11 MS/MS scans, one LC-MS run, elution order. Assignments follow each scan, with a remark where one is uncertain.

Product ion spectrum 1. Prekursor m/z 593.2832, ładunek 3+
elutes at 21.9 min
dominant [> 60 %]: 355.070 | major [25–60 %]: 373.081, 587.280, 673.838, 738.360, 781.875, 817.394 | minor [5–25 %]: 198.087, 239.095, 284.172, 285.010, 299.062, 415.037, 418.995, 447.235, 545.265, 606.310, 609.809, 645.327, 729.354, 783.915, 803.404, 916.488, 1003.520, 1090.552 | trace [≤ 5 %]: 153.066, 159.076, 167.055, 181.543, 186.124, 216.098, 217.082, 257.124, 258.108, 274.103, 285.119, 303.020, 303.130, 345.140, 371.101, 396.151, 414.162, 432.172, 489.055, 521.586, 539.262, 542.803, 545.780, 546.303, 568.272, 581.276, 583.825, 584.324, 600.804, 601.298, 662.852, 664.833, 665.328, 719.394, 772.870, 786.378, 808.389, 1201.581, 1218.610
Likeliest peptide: GSASEGAQSSLQEVYHK [secure]
PTMs: none; Mass error: -0.0 ppm; Bonds covered: 13 of 16; Taxon: Homo sapiens; Termini: one end was not made by the enzyme; Stretches of unproven order: G1-S2, Q12-E13, H16-K17
Assignments: 781.88 is y14++; 673.84 is y12++; 817.39 is y15++; 738.36 is y13++; 587.28 is parent-H2O+++; 1090.55 is y9; 198.09 is b3-H2O; 803.40 is y6; 1003.52 is y8; 447.24 is y3; 729.35 is y13-H2O++; 916.49 is y7; 645.33 is y11++; 545.27 is y15+++; 284.17 is y2; 609.81 is y10++; 545.78 is y9++; 414.16 is b5-H2O; 546.30 is y4; 772.87 is y14-H2O++; 303.13 is b4; 159.08 is internal SA; 601.30 is y10-NH3++; 600.80 is y10-H2O++; 1218.61 is y10; 786.38 is y6-NH3; 285.12 is b4-H2O; 217.08 is internal SE; 274.10 is internal SEG; 258.11 is internal QE; 257.12 is internal GAQ; 808.39 is y15-H2O++; 432.17 is b5; 216.10 is b3; 1201.58 is y10-NH3; 345.14 is internal ASEG; 521.59 is y14+++; 665.33 is y12-NH3++; 664.83 is y12-H2O++

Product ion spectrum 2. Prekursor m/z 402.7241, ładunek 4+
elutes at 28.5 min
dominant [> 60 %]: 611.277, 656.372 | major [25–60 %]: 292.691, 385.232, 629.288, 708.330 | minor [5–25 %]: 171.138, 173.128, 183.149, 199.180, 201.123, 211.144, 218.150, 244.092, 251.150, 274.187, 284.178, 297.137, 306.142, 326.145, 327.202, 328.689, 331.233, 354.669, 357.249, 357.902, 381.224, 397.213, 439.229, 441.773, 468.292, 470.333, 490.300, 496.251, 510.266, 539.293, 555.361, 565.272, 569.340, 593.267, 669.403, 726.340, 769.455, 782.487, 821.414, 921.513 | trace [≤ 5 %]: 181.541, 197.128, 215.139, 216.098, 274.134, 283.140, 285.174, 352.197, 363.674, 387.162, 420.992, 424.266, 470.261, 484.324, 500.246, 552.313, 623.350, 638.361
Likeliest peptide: ELRDDPIISTHLAK [secure]
PTMs: none; Mass error: -0.4 ppm; Bonds covered: 8 of 13; Taxon: Homo sapiens; Termini: one end was not made by the enzyme; Stretches of unproven order: E1-D5, A13-K14
Assignments: 611.28 is b5-H2O; 656.37 is y6; 385.23 is y7++; 708.33 is b6-H2O; 629.29 is b5; 569.34 is y5; 496.25 is b4-H2O; 726.34 is b6; 328.69 is y6++; 769.46 is y7; 439.23 is internal ISTH; 327.20 is y9+++; 326.15 is internal STH; 183.15 is internal PI-CO; 468.29 is y4; 331.23 is y3; 306.14 is b5-H2O++; 821.41 is b7-H2O; 490.30 is y9++; 381.22 is b3-H2O; 201.12 is y2-NH3; 354.67 is b6-H2O++; 218.15 is y2; 251.15 is internal HL; 441.77 is y8++; 211.14 is internal PI; 638.36 is y6-H2O; 363.67 is b6++; 387.16 is internal RDD; 552.31 is y5-NH3; 285.17 is y5++; 215.14 is a2; 352.20 is internal THL; 500.25 is internal LRDD

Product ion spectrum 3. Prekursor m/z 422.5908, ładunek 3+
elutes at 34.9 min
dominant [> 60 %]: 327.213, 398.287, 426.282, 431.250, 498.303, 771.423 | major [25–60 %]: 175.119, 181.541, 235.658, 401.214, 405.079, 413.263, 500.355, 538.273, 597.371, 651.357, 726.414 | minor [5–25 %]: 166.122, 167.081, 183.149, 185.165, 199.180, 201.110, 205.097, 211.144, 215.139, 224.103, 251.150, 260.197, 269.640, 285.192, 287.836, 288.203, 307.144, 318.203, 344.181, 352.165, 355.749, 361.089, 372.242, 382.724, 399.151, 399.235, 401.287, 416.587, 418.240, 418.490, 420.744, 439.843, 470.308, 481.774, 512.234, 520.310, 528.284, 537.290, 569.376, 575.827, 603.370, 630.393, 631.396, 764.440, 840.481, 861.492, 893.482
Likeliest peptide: RIGVPS(-18.01)ATEIIK [favoured]
Assignments: 426.28 is b4; 398.29 is a4; 327.21 is b3; 840.48 is y8; 893.48 is b9; 764.44 is b8; 603.37 is y5; 344.18 is internal TEI; 420.74 is y8++; 260.20 is y2; 382.72 is b8++; 416.59 is parent-H2O+++

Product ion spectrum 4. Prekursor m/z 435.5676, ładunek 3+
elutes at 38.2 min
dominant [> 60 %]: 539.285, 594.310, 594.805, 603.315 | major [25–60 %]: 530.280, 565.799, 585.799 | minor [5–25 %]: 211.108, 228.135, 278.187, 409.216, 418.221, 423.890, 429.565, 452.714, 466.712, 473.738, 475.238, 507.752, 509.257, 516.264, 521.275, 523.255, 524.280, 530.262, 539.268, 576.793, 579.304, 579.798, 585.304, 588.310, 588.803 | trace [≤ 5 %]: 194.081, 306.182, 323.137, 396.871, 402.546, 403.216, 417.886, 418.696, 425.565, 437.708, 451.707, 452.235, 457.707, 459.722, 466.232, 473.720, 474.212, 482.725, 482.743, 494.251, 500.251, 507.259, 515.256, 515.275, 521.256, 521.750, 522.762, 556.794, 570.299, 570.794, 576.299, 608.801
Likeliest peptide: VQIEHISSLIK, carrying a calcium ion in place of two protons (+37.947 Da) at an undetermined site [probable]
Taxon: Homo sapiens
Assignments: 594.81 is y10-NH3++; 603.32 is y10++; 539.29 is y9++; 594.31 is y10-H2O++; 530.28 is y9-H2O++; 579.80 is b10++; 429.57 is parent-H2O+++; 228.14 is b2; 211.11 is b2-NH3; 523.26 is b9++; 466.71 is b8++; 473.74 is y8-H2O++; 482.74 is y8++; 457.71 is b8-H2O++; 570.79 is b10-H2O++; 323.14 is b5++; 402.55 is y10+++

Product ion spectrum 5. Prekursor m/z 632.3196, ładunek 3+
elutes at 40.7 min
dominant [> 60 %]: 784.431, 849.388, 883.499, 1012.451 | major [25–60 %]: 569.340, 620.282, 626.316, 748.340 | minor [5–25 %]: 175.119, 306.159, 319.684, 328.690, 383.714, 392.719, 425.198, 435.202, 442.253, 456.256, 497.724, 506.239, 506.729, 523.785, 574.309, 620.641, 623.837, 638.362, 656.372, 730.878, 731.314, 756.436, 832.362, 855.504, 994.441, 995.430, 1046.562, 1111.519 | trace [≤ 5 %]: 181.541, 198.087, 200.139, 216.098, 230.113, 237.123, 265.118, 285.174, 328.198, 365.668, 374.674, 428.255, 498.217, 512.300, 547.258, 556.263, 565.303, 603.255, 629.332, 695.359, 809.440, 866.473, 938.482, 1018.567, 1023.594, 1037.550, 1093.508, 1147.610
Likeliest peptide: RIADISQVYTQNAEMR [secure]
PTMs: none; Mass error: +0.1 ppm; Bonds covered: 12 of 15; Taxon: Homo sapiens; Stretches of unproven order: R1-D4
Assignments: 784.43 is b7; 1012.45 is y8; 849.39 is y7; 883.50 is b8; 748.34 is y6; 620.28 is y5; 626.32 is parent-H2O+++; 569.34 is b5; 442.25 is b8++; 456.26 is b4; 1111.52 is y9; 383.71 is b7-H2O++; 638.36 is b6-H2O; 1046.56 is b9; 855.50 is a8; 656.37 is b6; 506.73 is y8++; 506.24 is y4; 306.16 is y2; 994.44 is y8-H2O; 319.68 is b6-H2O++; 574.31 is b10++; 995.43 is y8-NH3; 435.20 is y3; 425.20 is y7++; 731.31 is y6-NH3; 756.44 is a7; 497.72 is y8-H2O++; 523.79 is b9++; 392.72 is b7++; 328.69 is b6++; 730.88 is b13++; 175.12 is y1; 832.36 is y7-NH3; 265.12 is internal YT; 1147.61 is b10; 216.10 is internal SQ; 198.09 is internal SQ-H2O; 230.11 is internal TQ; 1093.51 is y9-H2O; 866.47 is b8-NH3; 556.26 is y9++; 547.26 is y9-H2O++; 565.30 is b10-H2O++; 374.67 is y6++; 365.67 is y6-H2O++; 237.12 is internal YT-CO; 695.36 is b12++; 1018.57 is a9; 498.22 is y8-NH3++; 629.33 is b11-H2O++; 603.26 is y5-NH3; 285.17 is b5++

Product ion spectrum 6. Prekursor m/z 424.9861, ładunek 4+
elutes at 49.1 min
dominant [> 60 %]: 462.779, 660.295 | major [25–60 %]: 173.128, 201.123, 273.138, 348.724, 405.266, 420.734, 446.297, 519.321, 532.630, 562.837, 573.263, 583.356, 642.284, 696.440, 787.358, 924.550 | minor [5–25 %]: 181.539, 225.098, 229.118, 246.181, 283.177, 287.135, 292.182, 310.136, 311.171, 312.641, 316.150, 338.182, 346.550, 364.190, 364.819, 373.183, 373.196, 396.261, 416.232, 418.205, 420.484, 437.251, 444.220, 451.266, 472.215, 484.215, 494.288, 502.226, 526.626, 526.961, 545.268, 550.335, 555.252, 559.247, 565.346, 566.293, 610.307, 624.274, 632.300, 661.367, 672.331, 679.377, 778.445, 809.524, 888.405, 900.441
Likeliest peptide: TDREASIDILHSIVK [secure]
PTMs: none; Mass error: -0.1 ppm; Bonds covered: 12 of 14; Taxon: Homo sapiens; Termini: one end was not made by the enzyme; Stretches of unproven order: S12-I13, V14-K15
Assignments: 462.78 is y8++; 660.30 is b6; 583.36 is y5; 532.63 is y14+++; 696.44 is y6; 201.12 is internal SI; 642.28 is b6-H2O; 446.30 is y4; 573.26 is b5; 173.13 is internal SI-CO; 519.32 is y9++; 420.73 is parent-NH3++++; 924.55 is y8; 562.84 is y10++; 348.72 is y6++; 405.27 is y7++; 420.48 is parent-H2O++++; 229.12 is internal ID; 502.23 is b4; 246.18 is y2; 292.18 is y5++; 338.18 is internal LHS; 373.18 is b3; 494.29 is y13+++; 809.52 is y7; 888.41 is b8; 484.22 is b4-H2O; 545.27 is a5; 472.22 is internal DREA; 316.15 is internal SID; 287.14 is b5++; 555.25 is b5-H2O; 632.30 is a6; 437.25 is internal HSIV; 283.18 is y5-H2O++; 346.55 is y9+++; 225.10 is internal HS; 396.26 is y7-H2O++; 451.27 is internal ILHS; 444.22 is internal REAS; 565.35 is y5-H2O

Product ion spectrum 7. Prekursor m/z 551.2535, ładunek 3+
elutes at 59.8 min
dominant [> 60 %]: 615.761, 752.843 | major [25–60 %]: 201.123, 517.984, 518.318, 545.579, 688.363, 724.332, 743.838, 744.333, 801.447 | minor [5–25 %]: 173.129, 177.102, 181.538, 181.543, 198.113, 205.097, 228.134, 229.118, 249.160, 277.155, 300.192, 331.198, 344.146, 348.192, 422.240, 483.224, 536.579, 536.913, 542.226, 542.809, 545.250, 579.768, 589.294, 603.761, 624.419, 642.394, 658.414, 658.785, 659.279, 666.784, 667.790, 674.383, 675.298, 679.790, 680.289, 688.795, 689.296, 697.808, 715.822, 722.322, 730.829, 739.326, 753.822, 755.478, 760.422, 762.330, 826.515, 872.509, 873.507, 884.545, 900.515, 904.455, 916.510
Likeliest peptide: no confident match

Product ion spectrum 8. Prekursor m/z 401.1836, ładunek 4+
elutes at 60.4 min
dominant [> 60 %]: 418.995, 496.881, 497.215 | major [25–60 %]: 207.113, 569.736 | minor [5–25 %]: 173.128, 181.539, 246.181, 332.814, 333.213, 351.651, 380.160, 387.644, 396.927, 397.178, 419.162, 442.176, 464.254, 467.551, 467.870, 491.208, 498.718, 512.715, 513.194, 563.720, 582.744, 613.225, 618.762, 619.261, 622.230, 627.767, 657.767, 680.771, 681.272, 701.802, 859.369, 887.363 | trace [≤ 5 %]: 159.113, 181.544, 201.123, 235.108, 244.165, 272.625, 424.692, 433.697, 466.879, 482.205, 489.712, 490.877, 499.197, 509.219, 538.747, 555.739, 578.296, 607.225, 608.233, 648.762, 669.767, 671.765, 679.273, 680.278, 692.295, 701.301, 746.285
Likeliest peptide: ISFC(+57.02)LDIHNMSVK with a calcium ion in place of two protons (+37.947 Da) (unlocalised) [probable]
Taxon: Homo sapiens
Assignments: 497.22 is y12+++ 13C; 496.88 is y12+++; 569.74 is b9++; 333.21 is y3; 627.77 is y10++; 512.72 is b8++; 619.26 is y10-H2O++ 13C; 173.13 is a2; 618.76 is y10-H2O++; 396.93 is parent-NH3++++; 467.87 is y11+++; 397.18 is parent-NH3++++ 13C; 491.21 is y8++; 246.18 is y2; 887.36 is b7; 701.80 is y11++ 13C; 464.25 is y4; 859.37 is a7; 669.77 is b11-H2O++; 578.30 is y5; 201.12 is b2; 701.30 is y11++; 692.30 is y11-H2O++; 538.75 is y9-H2O++; 482.21 is y8-H2O++

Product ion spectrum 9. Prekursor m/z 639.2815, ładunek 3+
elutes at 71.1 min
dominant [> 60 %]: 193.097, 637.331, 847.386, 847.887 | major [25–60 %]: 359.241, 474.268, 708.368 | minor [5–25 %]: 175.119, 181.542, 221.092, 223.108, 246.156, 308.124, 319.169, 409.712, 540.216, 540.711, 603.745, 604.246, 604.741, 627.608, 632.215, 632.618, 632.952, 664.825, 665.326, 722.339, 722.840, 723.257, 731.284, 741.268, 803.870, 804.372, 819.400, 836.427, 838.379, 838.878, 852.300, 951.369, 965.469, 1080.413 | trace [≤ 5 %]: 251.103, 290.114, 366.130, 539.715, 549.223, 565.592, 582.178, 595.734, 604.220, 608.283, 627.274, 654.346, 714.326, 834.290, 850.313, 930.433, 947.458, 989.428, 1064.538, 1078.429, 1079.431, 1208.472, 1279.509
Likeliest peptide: GYSYDLEVEQAYDLAR, carrying an aluminium ion in place of three protons (+23.958 Da) at an undetermined site [probable]
Taxon: Homo sapiens
Assignments: 193.10 is a2; 637.33 is y5; 708.37 is y6; 474.27 is y4; 359.24 is y3; 221.09 is b2; 836.43 is y7; 852.30 is b7; 965.47 is y8; 246.16 is y2; 175.12 is y1; 819.40 is y7-NH3; 308.12 is b3; 951.37 is b8; 223.11 is internal YS-CO; 409.71 is y7-H2O++; 1080.41 is b9; 319.17 is y5++; 947.46 is y8-H2O; 366.13 is internal SYD; 834.29 is b7-H2O; 1064.54 is y9; 1279.51 is b11; 1208.47 is b10; 251.10 is internal YS; 290.11 is b3-H2O; 714.33 is y12-H2O++

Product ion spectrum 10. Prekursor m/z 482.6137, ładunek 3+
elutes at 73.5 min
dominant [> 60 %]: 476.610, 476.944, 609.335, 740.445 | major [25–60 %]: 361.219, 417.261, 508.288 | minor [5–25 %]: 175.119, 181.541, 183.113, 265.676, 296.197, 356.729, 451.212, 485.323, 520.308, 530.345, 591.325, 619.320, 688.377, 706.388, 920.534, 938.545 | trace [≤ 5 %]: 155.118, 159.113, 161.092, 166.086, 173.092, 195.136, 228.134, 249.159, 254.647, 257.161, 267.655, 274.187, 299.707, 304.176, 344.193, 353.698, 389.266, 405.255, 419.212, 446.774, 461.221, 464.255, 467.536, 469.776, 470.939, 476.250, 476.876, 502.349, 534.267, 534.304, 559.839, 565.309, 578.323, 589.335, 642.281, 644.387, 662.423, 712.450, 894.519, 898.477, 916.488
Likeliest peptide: RFILN(-17.03)LPTFSVR [uncertain]
Assignments: 476.94 is parent-H2O+++ 13C; 476.61 is parent-H2O+++; 609.34 is y5; 740.45 is b6; 417.26 is b3; 508.29 is y4; 361.22 is y3; 530.35 is b4; 688.38 is y6-H2O; 175.12 is y1; 938.55 is b8; 706.39 is y6; 591.33 is y5-H2O; 265.68 is b4++; 920.53 is b8-H2O; 389.27 is a3; 274.19 is y2; 254.65 is y4++; 344.19 is y3-NH3; 469.78 is b8++; 304.18 is b2; 898.48 is y8-H2O; 502.35 is a4; 712.45 is a6; 353.70 is y6++; 534.30 is b9-H2O++; 257.16 is y2-NH3; 916.49 is y8

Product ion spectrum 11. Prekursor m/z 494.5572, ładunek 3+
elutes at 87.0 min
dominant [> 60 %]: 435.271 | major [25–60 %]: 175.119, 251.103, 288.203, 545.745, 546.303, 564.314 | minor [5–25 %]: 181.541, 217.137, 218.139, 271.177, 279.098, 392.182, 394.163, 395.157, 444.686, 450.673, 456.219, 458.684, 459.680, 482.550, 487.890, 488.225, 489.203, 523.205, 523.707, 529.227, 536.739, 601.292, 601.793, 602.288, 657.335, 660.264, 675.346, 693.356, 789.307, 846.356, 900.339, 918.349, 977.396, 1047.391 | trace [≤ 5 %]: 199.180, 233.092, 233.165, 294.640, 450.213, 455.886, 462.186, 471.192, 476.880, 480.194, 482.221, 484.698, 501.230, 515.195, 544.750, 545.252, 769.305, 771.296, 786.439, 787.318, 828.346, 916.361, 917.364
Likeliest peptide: DYLLMEEEFIR with an aluminium ion in place of three protons (+23.958 Da) (unlocalised) [probable]
Taxon: Homo sapiens
Assignments: 435.27 is y3; 251.10 is a2; 288.20 is y2; 564.31 is y4; 175.12 is y1; 545.75 is y8++; 546.30 is y4-H2O; 789.31 is b6; 279.10 is b2; 602.29 is y9++; 918.35 is b7; 218.14 is y3++; 392.18 is b3; 675.35 is y5-H2O; 489.20 is y7++; 1047.39 is b8; 536.74 is y8-H2O++; 846.36 is y6; 977.40 is y7; 900.34 is b7-H2O; 271.18 is y2-NH3; 693.36 is y5; 480.19 is y7-H2O++; 771.30 is b6-H2O; 828.35 is y6-H2O

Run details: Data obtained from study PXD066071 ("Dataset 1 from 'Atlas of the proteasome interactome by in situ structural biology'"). The sample is from Homo sapiens. Sample conditions: treatment: in situ SDA crosslinking with UV; fraction: SEC fraction 10. The digesting enzyme was trypsin. Instrument: Orbitrap Eclipse.